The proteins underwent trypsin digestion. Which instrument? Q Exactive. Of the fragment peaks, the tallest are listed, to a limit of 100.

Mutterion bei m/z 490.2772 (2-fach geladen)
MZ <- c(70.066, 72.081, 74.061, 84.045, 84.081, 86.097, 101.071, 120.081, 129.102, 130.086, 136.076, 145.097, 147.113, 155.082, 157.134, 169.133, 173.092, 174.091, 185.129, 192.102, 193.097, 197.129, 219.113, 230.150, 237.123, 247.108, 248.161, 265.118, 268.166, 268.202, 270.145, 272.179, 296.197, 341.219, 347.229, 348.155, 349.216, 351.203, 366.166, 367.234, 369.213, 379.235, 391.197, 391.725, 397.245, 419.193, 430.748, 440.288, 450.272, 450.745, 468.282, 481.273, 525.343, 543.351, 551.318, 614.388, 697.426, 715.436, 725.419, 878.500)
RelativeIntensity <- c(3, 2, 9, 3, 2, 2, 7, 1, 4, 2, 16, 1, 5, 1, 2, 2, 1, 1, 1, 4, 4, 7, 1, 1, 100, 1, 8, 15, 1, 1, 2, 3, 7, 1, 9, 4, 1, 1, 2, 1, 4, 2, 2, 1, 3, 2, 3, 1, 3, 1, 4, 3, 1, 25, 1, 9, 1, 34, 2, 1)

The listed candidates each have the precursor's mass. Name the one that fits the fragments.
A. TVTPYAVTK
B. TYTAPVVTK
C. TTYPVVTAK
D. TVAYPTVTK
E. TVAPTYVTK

Candidate B: TYTAPVVTK. How many b and y ions does each candidate match? 4 for A, 10 for B, 4 for C, 4 for D and 5 for E.

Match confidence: near certain
Annotation: P immonium 70.066, V immonium 72.081, a1 74.061, K-NH3 immonium 84.081, y1-H2O 129.102, y1-NH3 130.086, Y immonium 136.076, int. TA-CO 145.097, y1 147.113, int. TA-H2O 155.082, int. PV-CO 169.133, int. TA 173.092, int. PV 197.129, y2-H2O 230.150, a2 237.123, b2-H2O 247.108, y2 248.161, b2 265.118, int. APV 268.166, int. TAP 270.145, y5^2 272.179, int. PVV 296.197, y3 347.229, b3-H2O 348.155, y7-H2O^2 349.216, b3 366.166, int. APVV 367.234, int. TAPV 369.213, int. PVVT 397.245, b4-H2O 419.193, y8-H2O^2 430.748, prec-H2O^2 481.273, y5-H2O 525.343, y5 543.351, y6 614.388, y7-H2O 697.426, y7 715.436, y8 878.500